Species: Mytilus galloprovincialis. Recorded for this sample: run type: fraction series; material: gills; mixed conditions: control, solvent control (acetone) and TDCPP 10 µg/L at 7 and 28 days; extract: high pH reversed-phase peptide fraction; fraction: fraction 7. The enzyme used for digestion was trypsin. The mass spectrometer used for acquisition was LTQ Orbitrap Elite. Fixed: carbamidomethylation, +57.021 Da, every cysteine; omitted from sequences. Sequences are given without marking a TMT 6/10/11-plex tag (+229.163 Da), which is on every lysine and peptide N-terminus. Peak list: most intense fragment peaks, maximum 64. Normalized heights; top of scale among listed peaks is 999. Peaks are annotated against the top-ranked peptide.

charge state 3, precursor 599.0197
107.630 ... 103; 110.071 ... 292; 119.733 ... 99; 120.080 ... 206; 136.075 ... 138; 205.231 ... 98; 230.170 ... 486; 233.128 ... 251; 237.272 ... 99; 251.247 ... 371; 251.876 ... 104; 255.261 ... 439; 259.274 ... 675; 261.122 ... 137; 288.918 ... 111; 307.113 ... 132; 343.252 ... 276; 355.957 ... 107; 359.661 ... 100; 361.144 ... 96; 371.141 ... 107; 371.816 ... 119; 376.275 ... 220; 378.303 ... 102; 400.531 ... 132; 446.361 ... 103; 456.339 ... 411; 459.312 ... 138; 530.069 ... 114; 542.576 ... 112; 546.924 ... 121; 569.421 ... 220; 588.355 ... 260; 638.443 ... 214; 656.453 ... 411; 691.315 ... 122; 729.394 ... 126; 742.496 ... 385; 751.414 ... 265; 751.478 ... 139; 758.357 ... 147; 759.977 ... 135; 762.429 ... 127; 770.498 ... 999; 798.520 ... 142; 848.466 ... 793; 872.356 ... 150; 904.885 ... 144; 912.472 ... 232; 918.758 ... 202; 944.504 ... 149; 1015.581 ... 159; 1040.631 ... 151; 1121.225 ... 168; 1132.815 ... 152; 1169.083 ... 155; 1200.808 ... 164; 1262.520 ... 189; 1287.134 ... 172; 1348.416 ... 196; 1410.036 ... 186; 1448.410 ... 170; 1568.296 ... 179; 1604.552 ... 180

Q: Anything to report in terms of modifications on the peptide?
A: Yes. To report: oxidation on M10.

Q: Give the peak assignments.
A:
m/z 136.075: immonium Y
m/z 230.170: intact tag
m/z 343.252: b1
m/z 376.275: y1
m/z 456.339: b2
m/z 459.312: y2-CH4SO
m/z 569.421: b3
m/z 588.355: y3-CH4SO
m/z 638.443: b4-H2O
m/z 656.453: b4
m/z 742.496: a5
m/z 751.414: y4-CH4SO
m/z 770.498: b5
m/z 848.466: y5-CH4SO
m/z 912.472: y5

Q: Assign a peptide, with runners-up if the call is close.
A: IIISNIPYEM(+15.99)K
Assignment confidence: secure, 99%
Also possible: -